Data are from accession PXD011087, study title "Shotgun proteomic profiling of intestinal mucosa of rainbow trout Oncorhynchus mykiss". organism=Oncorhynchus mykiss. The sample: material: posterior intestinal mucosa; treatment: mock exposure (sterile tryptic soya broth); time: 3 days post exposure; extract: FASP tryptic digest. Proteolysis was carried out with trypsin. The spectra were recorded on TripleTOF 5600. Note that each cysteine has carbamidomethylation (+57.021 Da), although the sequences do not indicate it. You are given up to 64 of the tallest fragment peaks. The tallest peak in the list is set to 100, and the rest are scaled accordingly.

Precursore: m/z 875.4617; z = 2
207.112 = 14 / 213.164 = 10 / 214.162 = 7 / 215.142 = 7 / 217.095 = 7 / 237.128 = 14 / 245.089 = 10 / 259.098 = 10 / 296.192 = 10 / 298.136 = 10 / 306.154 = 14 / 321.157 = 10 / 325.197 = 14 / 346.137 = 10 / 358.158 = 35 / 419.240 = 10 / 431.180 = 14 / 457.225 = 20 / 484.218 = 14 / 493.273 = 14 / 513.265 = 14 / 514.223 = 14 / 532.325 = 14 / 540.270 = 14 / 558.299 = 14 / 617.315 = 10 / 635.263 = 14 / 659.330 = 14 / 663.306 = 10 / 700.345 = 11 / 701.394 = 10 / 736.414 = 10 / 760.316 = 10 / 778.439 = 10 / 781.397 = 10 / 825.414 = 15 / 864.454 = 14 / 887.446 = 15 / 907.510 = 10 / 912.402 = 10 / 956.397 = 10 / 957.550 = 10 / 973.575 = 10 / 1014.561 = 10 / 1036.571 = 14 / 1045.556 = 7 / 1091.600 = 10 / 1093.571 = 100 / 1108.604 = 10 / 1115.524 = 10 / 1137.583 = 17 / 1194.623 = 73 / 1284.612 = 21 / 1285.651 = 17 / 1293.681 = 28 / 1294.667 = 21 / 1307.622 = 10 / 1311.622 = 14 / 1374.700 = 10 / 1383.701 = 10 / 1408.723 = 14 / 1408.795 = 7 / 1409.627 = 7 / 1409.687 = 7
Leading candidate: VLEDVTGEEFVLLMR - 99%
Modifications: none
Calculated mass: 1748.9019 Da
Precursor error: +4.0 ppm
Explained intensity: 36%
Bonds covered: 9 of 14
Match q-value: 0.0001
Observed mass: 1748.909 Da
Assigned peaks:
306.154 y2
419.240 y3
532.325 y4
907.510 y7
1093.571 y9
1194.623 y10
1293.681 y11
1408.723 y12
213.164 b2
457.225 b4
825.414 b8-H2O
358.158 internal-LED